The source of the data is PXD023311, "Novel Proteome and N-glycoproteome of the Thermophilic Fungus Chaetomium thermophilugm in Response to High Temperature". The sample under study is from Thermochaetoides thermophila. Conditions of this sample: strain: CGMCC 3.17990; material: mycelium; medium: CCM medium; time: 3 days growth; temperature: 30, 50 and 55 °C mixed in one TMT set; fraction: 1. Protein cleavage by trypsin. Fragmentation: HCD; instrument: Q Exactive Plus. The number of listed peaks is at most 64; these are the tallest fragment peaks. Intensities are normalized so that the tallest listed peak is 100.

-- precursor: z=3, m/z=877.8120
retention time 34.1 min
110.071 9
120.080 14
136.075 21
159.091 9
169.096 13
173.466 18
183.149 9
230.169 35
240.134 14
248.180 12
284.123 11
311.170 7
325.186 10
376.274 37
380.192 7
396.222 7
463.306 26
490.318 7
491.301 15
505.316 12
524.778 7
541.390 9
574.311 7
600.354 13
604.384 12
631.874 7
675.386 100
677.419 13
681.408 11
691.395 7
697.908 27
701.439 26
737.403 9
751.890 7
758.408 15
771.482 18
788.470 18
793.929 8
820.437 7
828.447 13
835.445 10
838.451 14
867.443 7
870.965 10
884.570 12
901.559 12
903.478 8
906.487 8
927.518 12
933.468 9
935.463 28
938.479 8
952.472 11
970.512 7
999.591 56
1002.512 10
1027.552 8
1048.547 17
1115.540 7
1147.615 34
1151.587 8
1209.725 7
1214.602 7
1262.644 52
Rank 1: (tmt)-NVTFEDLVDPAAASALIPDSK(tmt)
Certainty: firm
PTMs: a TMT 6/10/11-plex tag on the N-terminus and a TMT 6/10/11-plex tag on K21; Precursor mass error: -2.6 ppm
Peaks accounted for: 120.080 [F immonium]; 230.169 [whole tag]; 240.134 [int PAA]; 284.123 [int DPA]; 311.170 [int PAAA]; 376.274 [y1]; 463.306 [y2]; 675.386 [y4]; 691.395 [b4]; 788.470 [y5]; 820.437 [b5]; 901.559 [y6]; 935.463 [b6]; 1048.547 [b7]; 1147.615 [b8]; 1262.644 [b9]